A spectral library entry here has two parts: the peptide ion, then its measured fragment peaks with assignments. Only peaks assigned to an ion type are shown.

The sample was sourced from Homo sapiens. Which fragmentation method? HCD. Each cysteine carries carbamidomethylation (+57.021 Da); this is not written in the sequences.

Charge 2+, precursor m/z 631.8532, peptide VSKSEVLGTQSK
129.103	100	y1-18
130.086	6	y1-17
147.113	14	y1
159.114	8	a2
216.135	31	y2-18
234.146	13	y2
362.202	7	y3
444.245	6	internal-KSEV
520.274	46	y5
538.804	43	y10(2+)
582.321	28	y11(2+)
622.842	39	p-18(2+)
732.426	14	y7
861.465	13	y8
948.504	81	y9
1076.609	11	y10
Reliability: almost certain, 99%

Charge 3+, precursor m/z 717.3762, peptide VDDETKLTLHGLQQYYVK
187.107	26	a2
215.102	28	b2
230.150	12	internal-TK
245.076	17	internal-DE
246.180	25	y2
257.125	12	internal-QQ
330.129	29	b3
409.243	20	y3
461.149	12	internal-DDET
568.298	35	y9(2+)
572.308	13	y4
605.308	19	b11(2+)
646.005	21	y16(3+)
646.341	37	y16(3+) 13C
675.362	15	y11(2+)
684.353	47	y17(3+)
700.360	22	y5
711.371	12	p-18(3+)
711.706	20	p-17(3+)
725.874	11	b13(2+)
726.381	16	b13(2+) 13C
731.899	19	y12(2+)
789.910	30	b14(2+)
795.946	16	y13(2+)
796.452	19	y13(2+) 13C
801.393	16	b7
828.419	24	y6
846.475	36	y14(2+)
871.437	18	b15(2+)
902.457	17	b8
941.503	20	y7
968.507	35	y16(2+)
998.527	100	y8
1015.525	16	b9
1017.522	13	y17-17(2+)
1026.015	42	y17(2+)
1135.583	30	y9
Reliability: almost certain, 99%